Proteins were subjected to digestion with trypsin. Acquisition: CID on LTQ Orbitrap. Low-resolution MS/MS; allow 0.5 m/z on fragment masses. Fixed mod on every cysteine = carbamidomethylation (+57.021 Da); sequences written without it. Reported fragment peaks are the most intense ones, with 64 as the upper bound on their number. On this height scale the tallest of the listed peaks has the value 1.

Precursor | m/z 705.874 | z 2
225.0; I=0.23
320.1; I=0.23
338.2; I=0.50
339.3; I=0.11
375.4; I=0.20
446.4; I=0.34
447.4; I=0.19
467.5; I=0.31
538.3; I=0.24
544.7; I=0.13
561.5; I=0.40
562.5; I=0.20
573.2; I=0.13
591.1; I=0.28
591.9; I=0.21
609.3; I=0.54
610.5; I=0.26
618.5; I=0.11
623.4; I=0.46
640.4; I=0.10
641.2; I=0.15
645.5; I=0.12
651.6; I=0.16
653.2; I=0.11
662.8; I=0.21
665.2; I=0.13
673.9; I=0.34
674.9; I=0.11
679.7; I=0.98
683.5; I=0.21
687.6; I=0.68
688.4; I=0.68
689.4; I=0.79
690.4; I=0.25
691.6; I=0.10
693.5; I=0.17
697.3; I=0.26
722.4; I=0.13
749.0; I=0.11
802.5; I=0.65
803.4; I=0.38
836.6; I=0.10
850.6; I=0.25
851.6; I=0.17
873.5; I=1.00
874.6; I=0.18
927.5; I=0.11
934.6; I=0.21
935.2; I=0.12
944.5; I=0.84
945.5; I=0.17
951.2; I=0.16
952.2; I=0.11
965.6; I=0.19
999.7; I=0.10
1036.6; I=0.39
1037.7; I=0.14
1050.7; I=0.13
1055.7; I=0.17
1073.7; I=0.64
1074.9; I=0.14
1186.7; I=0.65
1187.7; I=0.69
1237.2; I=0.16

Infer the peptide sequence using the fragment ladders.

Given a precursor m/z of 705.874 and a charge of 2+, the neutral mass equals 1409.733 Da.

y series (read from the C-terminus; start 19.018, water plus a proton):
y ion 375.4: +356.4 = a gap, left open
y ion 446.4: +71.0 = A
y ion 561.5: +115.1 = D
y ion 689.4: +127.9 = K/Q
y ion 802.5: +113.1 = L/I
y ion 873.5: +71.0 = A
y ion 944.5: +71.0 = A
y ion 1073.7: +129.2 = E
y ion 1186.7: +113.0 = L/I
What is left from the last y ion to MH+: 224.0 = a gap (could be H + S, in either order)

b series (read from the N-terminus; start 1.007, a proton):
b2 225.0: +224.0 = a gap (could be H + S, in either order)
b3 338.2: +113.2 = L/I
b4 467.5: +129.3 = E
b5 538.3: +70.8 = A
b6 609.3: +71.0 = A
b7 722.4: +113.1 = L/I
b8 850.6: +128.2 = K/Q
b9 965.6: +115.0 = D
b10 1036.6: +71.0 = A
From: last b ion; to: whole peptide (MH+ - H2O); difference: 356.1 = a gap, left open

Sequence with mass gaps: [224.0]LEAAL(K/Q)DA[356.4]. Any L could be I.

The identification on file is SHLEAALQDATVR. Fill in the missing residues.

SH weighs 224.091, for the gap of 224.0.
TVR weighs 356.217, for the gap of 356.4.
Its calculated mass is 1409.726 Da, and the precursor gives 1409.733.

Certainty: 99%
Interpreted peaks: b2 (225.0) | b3 (338.2) | y3 (375.4) | y4 (446.4) | b4 (467.5) | b5 (538.3) | y5 (561.5) | y5 13C (562.5) | b6 (609.3) | y6 (689.4) | y6 13C (690.4) | b7 (722.4) | y7 (802.5) | y7 13C (803.4) | b8 (850.6) | b8 13C (851.6) | y8 (873.5) | y8 13C (874.6) | y9-NH3 (927.5) | y9 (944.5) | y9 13C (945.5) | b9 (965.6) | b10 (1036.6) | b10 13C (1037.7) | y10-H2O (1055.7) | y10 (1073.7) | y10 13C (1074.9) | y11 (1186.7)